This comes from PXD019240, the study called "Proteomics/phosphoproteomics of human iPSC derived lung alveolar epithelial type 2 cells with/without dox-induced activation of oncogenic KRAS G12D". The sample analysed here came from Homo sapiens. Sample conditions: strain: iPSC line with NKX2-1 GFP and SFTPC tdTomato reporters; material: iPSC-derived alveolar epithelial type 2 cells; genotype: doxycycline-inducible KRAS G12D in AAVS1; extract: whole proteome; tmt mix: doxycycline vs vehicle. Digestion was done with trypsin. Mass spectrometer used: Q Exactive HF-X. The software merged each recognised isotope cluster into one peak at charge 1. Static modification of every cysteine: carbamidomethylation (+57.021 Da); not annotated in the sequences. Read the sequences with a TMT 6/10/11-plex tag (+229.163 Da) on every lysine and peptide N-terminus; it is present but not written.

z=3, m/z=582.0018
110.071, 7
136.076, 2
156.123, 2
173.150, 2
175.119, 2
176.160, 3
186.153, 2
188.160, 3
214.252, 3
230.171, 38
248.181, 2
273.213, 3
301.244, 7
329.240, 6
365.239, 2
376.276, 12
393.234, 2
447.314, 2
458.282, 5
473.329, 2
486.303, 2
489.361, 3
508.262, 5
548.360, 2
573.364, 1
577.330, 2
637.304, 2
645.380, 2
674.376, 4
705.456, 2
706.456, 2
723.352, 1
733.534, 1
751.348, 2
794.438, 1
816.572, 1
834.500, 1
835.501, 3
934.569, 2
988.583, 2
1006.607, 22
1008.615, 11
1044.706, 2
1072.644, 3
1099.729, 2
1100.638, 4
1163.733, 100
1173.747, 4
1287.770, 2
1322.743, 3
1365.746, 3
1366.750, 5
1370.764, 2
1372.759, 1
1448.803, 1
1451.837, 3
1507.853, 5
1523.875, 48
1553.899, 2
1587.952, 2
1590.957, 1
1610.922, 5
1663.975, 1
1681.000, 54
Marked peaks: whole tag at 230.171, y1 at 376.276, b2 at 508.262, immonium Y at 136.076, b4 at 751.348, y7-CH4SO at 1287.770, b1 at 393.234, a1 at 365.239, b3 at 637.304, a4 at 723.352, y2 at 733.534, y3-CH4SO at 816.572
Best hit: YDENLM(+15.99)KK (0.90)
Mods: oxidation on M6; Calculated mass: 1742.9845 Da; Precursor mass error: -0.6 ppm; Share of listed intensity explained: 16%; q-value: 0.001; Protein's organism: Homo sapiens; Observed mass: 1742.984 Da; Order taken from the database: L5-M6